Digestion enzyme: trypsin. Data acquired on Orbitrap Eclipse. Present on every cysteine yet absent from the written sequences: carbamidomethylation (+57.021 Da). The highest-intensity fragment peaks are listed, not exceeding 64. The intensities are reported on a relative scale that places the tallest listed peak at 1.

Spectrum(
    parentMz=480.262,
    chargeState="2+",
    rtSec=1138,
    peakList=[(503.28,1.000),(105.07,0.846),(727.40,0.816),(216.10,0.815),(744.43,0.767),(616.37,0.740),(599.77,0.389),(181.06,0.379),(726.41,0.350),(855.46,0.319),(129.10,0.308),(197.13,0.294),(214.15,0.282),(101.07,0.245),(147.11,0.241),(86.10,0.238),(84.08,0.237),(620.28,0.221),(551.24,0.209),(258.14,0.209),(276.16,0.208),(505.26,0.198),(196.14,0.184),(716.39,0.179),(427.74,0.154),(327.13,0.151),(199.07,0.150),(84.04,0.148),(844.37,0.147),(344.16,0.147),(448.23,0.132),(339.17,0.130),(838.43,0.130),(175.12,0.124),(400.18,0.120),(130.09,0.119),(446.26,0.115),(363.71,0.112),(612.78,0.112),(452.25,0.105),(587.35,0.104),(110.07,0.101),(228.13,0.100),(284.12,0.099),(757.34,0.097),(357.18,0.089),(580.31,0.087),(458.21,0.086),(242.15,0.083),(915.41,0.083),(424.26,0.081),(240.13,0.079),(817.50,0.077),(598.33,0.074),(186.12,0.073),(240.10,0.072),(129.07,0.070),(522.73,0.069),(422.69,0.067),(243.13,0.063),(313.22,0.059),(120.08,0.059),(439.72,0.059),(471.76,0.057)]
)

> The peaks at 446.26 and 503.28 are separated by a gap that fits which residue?
The gap amounts to 57.02; the matching residue is glycine (G) at residue mass 57.02.

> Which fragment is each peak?
y1 147.11; y2 276.16; y4 446.26; y5 503.28; y6 616.37; y7 744.43; b2 216.10; b3 344.16; y1-H2O 129.10; y1-NH3 130.09; y2-H2O 258.14; y7-H2O 726.41; y7-NH3 727.40; y7-H2O 2+ 363.71; y8-NH3 855.46; y8-H2O 2+ 427.74; b2-NH3 199.07; b3-NH3 327.13; LGG internal 228.13; LE internal 243.13; GGLE internal 357.18; imm. E-H2O 84.04; imm. K-NH3 84.08; imm. L/I 86.10; imm. Q 101.07

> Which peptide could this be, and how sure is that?
SQQLGGLEK
Chance of being right: 0.99
Probable co-eluting peptide: QLPGEASHDAVCR/3 at m/z 480.56, with y1 175.12; b2 242.15; y4 505.26; y5 620.28; y6 757.34; y7 844.37; y8 915.41